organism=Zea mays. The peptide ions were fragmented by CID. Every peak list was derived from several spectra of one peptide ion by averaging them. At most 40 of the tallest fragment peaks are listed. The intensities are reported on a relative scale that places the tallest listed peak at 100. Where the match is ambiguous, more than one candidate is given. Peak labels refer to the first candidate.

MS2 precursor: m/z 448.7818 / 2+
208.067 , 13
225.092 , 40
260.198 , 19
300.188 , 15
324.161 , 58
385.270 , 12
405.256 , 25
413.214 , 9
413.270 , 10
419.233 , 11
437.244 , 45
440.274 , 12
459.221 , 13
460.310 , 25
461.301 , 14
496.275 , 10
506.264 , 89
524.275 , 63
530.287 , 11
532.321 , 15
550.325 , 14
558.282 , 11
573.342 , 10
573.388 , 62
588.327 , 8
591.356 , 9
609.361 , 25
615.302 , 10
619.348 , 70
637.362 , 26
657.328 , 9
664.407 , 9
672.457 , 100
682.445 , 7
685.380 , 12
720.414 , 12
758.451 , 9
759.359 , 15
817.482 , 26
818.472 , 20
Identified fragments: b2 = 225.092; y2 = 260.198; int VLS = 300.188; b3 = 324.161; y7^2 = 405.256; int VLSI = 413.270; b4-H2O = 419.233; b4 = 437.244; prec-NH3^2 = 440.274; y4 = 460.310; a5 = 496.275; b5-H2O = 506.264; b5 = 524.275; y5 = 573.388; a6 = 609.361; b6-H2O = 619.348; b6 = 637.362; y6 = 672.457
Matches: {"SHVLSILK": "99%"}
Mods: none | Elemental formula: C41H73N11O11 | Theoretical neutral mass: 895.5491 Da | Share of listed intensity explained: 72% | Bonds covered: 6 of 7